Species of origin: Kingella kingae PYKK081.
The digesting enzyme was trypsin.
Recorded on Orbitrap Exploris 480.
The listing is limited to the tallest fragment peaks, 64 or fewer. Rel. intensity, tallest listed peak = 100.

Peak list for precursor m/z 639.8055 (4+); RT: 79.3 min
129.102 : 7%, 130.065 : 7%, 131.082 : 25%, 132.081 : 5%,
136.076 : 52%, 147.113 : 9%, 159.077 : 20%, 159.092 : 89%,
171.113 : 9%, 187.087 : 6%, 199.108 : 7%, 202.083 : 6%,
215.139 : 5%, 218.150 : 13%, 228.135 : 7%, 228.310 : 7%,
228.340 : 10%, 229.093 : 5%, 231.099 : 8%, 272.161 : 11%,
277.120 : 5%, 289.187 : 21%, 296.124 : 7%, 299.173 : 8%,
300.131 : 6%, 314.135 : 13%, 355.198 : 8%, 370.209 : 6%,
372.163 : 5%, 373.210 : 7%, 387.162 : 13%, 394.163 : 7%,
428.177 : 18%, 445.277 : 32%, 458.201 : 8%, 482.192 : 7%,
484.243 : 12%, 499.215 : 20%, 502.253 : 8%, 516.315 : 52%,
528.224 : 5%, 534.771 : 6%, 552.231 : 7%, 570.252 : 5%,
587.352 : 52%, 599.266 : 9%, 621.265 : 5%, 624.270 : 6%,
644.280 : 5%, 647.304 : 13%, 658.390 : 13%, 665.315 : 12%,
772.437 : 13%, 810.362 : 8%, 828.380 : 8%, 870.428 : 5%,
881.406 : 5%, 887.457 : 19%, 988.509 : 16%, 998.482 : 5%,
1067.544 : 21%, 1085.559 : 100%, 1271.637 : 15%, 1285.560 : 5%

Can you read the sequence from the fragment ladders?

Precursor: m/z 639.8055; charge: 4+; neutral mass: 2555.193 Da.

y-ion series, C-terminus onward, starting at 19.018 (water plus a proton):
y1 147.113: +128.095 = K
y2 218.150: +71.037 = A
y3 289.187: +71.037 = A
y(n) 445.277: +156.090 = a gap, perhaps R, or G + V
y(n) 516.315: +71.038 = A
y(n) 587.352: +71.037 = A
y(n) 658.390: +71.038 = A
y(n) 772.437: +114.047 = N
y(n) 887.457: +115.020 = D
y(n) 988.509: +101.052 = T
y(n) 1085.559: +97.050 = P
y(n) 1271.637: +186.078 = W
Beyond the last y ion, up to the whole peptide (MH+): 1284.56 = residues left unassigned

The b ions, taken from the N-terminus, build up from a proton (1.007):
b2 159.077: +158.070 = a gap, perhaps A + S, or G + T
b3 272.161: +113.084 = L/I
b4 373.210: +101.049 = T
b5 502.253: +129.043 = E
b6 665.315: +163.062 = Y
b7 828.380: +163.065 = Y
b(n) 1285.560: +457.180 = residues left unassigned

What the steps support is [158.070]LTEYY[457.180]WPTDNAAA[156.090]AAK; they leave the rest open. Mass does not tell L from I, so L stands for either.

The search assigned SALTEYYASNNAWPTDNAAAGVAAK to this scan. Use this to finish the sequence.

- SA: calculated 158.069, observed 158.070
- ASNNA: calculated 457.192, observed 457.180
- GV: calculated 156.090, observed 156.090
Whole peptide: calculated 2555.193 Da, measured 2555.193.

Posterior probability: 99%
What each peak is:
129.102 y_1-H2O
131.082 a_2
136.076 Y immonium
147.113 y_1
159.077 b_2
159.092 W immonium
171.113 int. VA
199.108 int. PT
202.083 int. SN
215.139 int. LT
218.150 y_2
228.135 int. AGV
229.093 int. NN
231.099 int. TE
272.161 b_3
289.187 y_3
296.124 int. PTD-H2O
299.173 int. AAGV
300.131 int. NNA
314.135 int. PTD
355.198 b_4-H2O
373.210 b_4
387.162 int. ASNN
394.163 int. TEY
428.177 int. PTDN
445.277 y_5
484.243 b_5-H2O
499.215 int. PTDNA
502.253 b_5
516.315 y_6
534.771 y_12-NH3^2
570.252 int. PTDNAA
587.352 y_7
647.304 b_6-H2O
658.390 y_8
665.315 b_6
772.437 y_9
810.362 b_7-H2O
828.380 b_7
870.428 y_10-NH3
881.406 b_8-H2O
887.457 y_10
988.509 y_11
1067.544 y_12-H2O
1085.559 y_12
1271.637 y_13
1285.560 b_12